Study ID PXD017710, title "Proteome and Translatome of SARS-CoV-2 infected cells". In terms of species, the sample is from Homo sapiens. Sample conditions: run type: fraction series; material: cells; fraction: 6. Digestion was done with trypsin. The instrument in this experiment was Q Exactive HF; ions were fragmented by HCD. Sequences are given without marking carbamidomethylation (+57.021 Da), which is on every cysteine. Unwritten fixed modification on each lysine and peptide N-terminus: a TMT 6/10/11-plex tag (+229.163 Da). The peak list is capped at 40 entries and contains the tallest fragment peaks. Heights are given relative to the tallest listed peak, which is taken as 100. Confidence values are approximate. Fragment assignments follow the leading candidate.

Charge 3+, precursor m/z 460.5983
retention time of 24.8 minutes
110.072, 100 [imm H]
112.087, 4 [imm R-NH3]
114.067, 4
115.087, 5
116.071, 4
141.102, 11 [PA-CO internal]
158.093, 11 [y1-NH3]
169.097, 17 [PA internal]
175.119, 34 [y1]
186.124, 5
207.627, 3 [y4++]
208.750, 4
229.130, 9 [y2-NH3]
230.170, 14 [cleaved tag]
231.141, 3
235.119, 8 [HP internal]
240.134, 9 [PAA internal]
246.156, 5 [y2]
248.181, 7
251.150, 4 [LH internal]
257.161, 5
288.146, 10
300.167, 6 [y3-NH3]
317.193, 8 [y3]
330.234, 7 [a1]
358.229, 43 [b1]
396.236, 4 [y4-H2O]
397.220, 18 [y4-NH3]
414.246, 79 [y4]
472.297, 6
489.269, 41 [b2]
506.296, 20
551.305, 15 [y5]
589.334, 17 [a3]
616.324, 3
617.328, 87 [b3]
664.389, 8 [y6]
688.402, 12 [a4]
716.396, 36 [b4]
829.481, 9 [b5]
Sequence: QMQVLHPAAR - near certain
Calculated monoisotopic mass: 1378.7706 Da
Matched intensity: 89%
Backbone bonds with an ion: 9 of 9
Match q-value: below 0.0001
Order not fixed by the main ion series: none